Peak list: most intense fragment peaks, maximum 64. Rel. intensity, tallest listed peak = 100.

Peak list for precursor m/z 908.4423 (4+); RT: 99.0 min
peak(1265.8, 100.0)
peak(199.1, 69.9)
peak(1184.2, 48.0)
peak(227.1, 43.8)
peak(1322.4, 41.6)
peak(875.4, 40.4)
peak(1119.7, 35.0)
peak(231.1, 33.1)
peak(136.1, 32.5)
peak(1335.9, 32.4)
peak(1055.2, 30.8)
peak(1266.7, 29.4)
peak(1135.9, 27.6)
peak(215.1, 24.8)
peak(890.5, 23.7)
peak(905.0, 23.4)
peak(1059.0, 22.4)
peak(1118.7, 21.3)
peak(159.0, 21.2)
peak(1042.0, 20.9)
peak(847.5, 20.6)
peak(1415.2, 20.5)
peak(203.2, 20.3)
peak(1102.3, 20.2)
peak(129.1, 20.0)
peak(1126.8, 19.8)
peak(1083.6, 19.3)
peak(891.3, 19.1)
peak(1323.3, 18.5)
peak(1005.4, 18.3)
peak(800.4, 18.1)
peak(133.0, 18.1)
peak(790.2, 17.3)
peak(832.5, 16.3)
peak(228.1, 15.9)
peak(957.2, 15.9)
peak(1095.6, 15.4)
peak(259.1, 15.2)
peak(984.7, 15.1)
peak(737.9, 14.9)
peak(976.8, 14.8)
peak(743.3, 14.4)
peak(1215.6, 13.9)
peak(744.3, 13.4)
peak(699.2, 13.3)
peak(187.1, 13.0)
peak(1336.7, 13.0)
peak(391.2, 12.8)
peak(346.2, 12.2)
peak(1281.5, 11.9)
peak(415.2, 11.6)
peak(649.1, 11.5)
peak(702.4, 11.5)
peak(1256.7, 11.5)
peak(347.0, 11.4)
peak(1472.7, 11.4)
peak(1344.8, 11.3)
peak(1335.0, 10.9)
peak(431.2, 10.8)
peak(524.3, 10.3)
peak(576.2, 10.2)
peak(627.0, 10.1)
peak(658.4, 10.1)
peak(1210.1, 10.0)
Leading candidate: LLTETEDWLYEEGEDQAKQAYIDKLEELMK [very high, 99%]
Modifications: none; Monoisotopic mass: 3629.7335 Da; Error: +1.8 ppm; Intensity explained: 45%; Backbone bonds with an ion: 16 of 29; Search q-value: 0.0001; Protein's organism: Mus musculus; Measured neutral mass: 3629.740 Da; Residues the ladder does not order: T3-E4, T5-E6, G13-D15, Q16-A20, K24-L25, L28-K30
Explained peaks: {"y21²⁺": 1265.8, "a2": 199.1, "y20²⁺": 1184.2, "b2": 227.1, "y22²⁺": 1322.4, "y19²⁺": 1119.7, "imm(Y)": 136.1, "y18²⁺": 1055.2, "y7": 890.5, "y15²⁺": 905.0, "y26³⁺": 1059.0, "y9": 1118.7, "imm(W)": 159.0, "y23²⁺": 1415.2, "y1-H2O": 129.1, "y8": 1005.4, "y3": 391.2, "y10": 1281.5, "y5": 649.1, "y24²⁺": 1472.7}

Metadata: The proteins had been digested by trypsin. Recorded with HCD fragmentation (instrument: Orbitrap Fusion). Expect fragment mass errors of up to 0.5 m/z.